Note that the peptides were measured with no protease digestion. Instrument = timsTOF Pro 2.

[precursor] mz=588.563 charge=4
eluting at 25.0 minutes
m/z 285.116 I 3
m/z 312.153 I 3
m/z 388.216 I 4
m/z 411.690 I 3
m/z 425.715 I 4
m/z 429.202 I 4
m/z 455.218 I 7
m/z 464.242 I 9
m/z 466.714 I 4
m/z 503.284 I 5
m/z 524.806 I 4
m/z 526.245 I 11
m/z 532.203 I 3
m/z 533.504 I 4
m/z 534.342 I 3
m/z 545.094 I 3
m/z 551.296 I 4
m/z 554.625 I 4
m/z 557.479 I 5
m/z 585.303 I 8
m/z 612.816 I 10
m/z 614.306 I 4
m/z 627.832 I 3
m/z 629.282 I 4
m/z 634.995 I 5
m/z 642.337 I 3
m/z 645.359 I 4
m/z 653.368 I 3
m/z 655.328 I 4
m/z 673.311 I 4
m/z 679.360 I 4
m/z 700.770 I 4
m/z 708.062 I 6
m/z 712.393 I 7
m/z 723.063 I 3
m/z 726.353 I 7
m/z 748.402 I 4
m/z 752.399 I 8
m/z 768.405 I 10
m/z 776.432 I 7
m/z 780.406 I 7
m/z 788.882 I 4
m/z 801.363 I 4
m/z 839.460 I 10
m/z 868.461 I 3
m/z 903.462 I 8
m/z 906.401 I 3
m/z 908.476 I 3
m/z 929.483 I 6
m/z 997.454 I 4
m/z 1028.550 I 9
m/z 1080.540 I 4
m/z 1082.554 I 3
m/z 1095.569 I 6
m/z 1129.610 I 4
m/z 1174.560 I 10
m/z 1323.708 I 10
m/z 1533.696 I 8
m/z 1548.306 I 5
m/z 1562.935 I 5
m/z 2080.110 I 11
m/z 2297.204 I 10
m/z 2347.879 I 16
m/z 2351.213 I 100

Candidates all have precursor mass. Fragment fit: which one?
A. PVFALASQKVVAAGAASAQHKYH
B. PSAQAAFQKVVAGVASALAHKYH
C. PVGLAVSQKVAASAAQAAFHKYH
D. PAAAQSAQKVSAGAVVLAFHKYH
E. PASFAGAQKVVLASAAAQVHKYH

B, PSAQAAFQKVVAGVASALAHKYH.

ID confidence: confident
Peak assignments:
* 655.328 = y5+
* 768.405 = y6+
* 839.460 = y7+
* 612.816 = y12++
* 1323.708 = y13+
* 723.063 = y21+++
* 455.218 = b5+
* 526.245 = b6+
* 673.311 = b7+
* 801.363 = b8+
* 929.483 = b9+
* 1028.550 = b10+
* 908.476 = y8-H2O+
* 653.368 = y13-H2O++
* 748.402 = b16-NH3++
* 2351.213 = precursor+